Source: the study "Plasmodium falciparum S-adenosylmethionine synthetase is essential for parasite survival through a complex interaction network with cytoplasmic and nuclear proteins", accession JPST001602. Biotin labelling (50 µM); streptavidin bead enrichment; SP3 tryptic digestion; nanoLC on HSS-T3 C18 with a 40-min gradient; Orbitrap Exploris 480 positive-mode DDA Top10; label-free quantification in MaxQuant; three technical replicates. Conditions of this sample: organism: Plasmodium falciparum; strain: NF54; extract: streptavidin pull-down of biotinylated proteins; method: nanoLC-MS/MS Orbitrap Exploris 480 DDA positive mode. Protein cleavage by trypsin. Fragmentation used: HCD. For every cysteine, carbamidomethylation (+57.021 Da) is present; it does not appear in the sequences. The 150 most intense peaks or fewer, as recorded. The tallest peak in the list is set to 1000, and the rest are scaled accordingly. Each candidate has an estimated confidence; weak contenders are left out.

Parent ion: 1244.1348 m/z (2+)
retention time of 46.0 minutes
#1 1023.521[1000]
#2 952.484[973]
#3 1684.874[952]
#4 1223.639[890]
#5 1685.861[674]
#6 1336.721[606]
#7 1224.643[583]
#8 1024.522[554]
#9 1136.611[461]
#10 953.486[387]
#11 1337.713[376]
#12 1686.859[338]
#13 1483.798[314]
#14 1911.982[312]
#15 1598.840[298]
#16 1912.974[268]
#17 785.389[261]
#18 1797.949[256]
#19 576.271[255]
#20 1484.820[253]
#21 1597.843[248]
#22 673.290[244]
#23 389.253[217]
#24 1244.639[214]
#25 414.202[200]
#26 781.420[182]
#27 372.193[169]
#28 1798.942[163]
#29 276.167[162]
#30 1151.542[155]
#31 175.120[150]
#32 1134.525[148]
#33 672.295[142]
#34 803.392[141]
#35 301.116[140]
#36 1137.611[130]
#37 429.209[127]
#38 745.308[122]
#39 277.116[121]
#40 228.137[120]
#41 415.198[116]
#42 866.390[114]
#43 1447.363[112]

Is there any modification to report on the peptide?
Modifications to report: none.

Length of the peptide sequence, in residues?
The peptide is 22 residues long.

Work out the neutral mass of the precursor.
Multiplying (m/z − 1.00728) by 2 gives a neutral mass of 2486.255 Da.

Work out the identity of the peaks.
y1 175.120, y2 276.167, y3 389.253, y6 781.420, y8 952.484, y9 1023.521, y10 1136.611, y11 1223.639, y12 1336.721, y13 1483.798, y14 1597.843, y15 1684.874, y16 1797.949, y17 1911.982, b2 277.116, b5 576.271, b7 803.392, b10 1151.542, b3-H2O 372.193, b4-H2O 429.209, b6-H2O 672.295, b6-NH3 673.290, b7-H2O 785.389, b10-NH3 1134.525, int NI 228.137, int GEN 301.116, int LGEN 414.202, y8 isotope 953.486, y9 isotope 1024.522, y10 isotope 1137.611, y11 isotope 1224.643, y12 isotope 1337.713, y14 isotope 1598.840, y16 isotope 1798.942, y17 isotope 1912.974

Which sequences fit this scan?
EFLGENISNFLSLAGNTYQLTR 99%

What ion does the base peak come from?
m/z 1023.521: y9, the last 9 residues (AGNTYQLTR), charge 1+.

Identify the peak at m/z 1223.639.
Assignment for m/z 1223.639: y11, i.e. the last 11 residues (SLAGNTYQLTR), charge 1+.

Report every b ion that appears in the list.
b2, b5, b7 and b10.